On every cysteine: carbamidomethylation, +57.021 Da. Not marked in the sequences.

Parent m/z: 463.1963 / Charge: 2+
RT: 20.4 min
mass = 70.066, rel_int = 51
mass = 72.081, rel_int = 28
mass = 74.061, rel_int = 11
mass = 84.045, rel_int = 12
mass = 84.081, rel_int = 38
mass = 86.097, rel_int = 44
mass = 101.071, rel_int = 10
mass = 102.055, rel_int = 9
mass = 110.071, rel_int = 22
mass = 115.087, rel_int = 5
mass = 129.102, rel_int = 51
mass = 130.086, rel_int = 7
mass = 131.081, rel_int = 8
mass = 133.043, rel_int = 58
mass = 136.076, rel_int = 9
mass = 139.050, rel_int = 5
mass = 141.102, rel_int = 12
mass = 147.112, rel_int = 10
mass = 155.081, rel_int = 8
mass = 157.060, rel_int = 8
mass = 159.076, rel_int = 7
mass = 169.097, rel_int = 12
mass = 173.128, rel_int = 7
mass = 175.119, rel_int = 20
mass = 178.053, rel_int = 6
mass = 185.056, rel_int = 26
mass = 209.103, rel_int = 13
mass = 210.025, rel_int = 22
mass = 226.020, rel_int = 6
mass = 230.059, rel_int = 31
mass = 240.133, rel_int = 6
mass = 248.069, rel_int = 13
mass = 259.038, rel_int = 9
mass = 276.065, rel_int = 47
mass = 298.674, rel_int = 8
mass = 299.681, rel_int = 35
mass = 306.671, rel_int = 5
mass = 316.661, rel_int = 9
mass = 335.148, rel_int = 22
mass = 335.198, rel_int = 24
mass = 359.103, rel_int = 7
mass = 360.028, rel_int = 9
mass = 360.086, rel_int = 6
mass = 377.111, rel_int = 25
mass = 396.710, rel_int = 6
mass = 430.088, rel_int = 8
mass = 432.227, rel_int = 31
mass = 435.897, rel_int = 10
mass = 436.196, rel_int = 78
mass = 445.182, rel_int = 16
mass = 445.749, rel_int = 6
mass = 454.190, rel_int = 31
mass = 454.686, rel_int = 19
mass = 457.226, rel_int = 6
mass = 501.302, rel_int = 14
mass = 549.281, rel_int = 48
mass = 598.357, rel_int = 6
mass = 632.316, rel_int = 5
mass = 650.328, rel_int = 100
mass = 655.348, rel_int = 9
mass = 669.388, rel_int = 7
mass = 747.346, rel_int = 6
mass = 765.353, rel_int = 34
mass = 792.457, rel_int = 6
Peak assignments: 74.061 (imm(T)) | 86.097 (imm(L/I)) | 133.043 (a1) | 175.119 (y1) | 248.069 (a2) | 276.065 (b2) | 316.661 (y5-H2O^2+) | 335.148 (y2) | 359.103 (b3-H2O) | 377.111 (b3) | 436.196 (y3) | 454.190 (prec-H2O^2+) | 454.686 (prec-NH3^2+) | 549.281 (y4) | 632.316 (y5-H2O) | 650.328 (y5) | 747.346 (y6-H2O) | 765.353 (y6)
Possible peptides:
1. CDTLTCR [secure]
Modified residues: only the fixed ones; Monoisotopic mass: 924.3793 Da; Precursor error: -1.4 ppm; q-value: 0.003; Protein match: Transcription intermediary factor 1-beta (TRIM28, Q13263); Position in protein: 224-230; Observed mass: 924.378 Da; Termini: one end was not made by the enzyme; Stretches of unproven order: none

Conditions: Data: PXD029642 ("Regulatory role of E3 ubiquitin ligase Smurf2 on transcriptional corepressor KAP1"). The sample was taken from Homo sapiens. The sample: strain: HEK293T; material: cells; genotype: FLAG-KAP1 overexpression. The digestion used trypsin. Which instrument and fragmentation? Q Exactive and HCD.